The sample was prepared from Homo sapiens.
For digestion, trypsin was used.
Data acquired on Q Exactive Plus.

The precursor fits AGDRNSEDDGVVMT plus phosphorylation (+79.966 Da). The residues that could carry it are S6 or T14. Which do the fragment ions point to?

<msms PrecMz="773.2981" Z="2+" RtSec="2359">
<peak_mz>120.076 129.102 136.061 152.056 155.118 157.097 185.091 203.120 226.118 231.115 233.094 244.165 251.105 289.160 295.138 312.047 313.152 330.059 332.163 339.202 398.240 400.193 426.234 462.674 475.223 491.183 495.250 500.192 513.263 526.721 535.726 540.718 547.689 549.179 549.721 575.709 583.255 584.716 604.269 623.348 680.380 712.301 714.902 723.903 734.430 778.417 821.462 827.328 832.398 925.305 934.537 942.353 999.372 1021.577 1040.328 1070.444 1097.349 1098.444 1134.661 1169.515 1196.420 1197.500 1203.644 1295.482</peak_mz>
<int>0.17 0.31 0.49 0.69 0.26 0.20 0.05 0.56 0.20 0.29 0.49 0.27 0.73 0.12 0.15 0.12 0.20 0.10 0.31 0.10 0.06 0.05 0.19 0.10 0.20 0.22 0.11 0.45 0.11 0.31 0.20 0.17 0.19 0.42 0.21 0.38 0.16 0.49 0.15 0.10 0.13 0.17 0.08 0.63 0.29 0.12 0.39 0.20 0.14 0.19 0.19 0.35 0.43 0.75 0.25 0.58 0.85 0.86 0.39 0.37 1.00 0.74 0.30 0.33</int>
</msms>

S6 fits y2 at 251.105, b10 at 1097.349 and b11 at 1196.420; the alternative, T14, fails to. Result: site S6, AGDRNS[+79.9663]EDDGVVMT.

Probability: 99%
Assigned peaks: internal-GV-CO at 129.102 | internal-GV at 157.097 | internal-VM-CO at 203.120 | internal-VM at 231.115 | y2-H2O at 233.094 | y2 at 251.105 | y3-H2O at 332.163 | b4 at 400.193 | b10-H3PO4 2+ at 500.192 | b10 2+ at 549.179 | b11-H3PO4 2+ at 549.721 | b6-H3PO4 at 583.255 | b7-H3PO4 at 712.301 | b8-H3PO4 at 827.328 | b8 at 925.305 | b9-H3PO4 at 942.353 | b10-H3PO4 at 999.372 | b9 at 1040.328 | b10 at 1097.349 | b11-H3PO4 at 1098.444 | b11 at 1196.420 | b12-H3PO4 at 1197.500 | b12 at 1295.482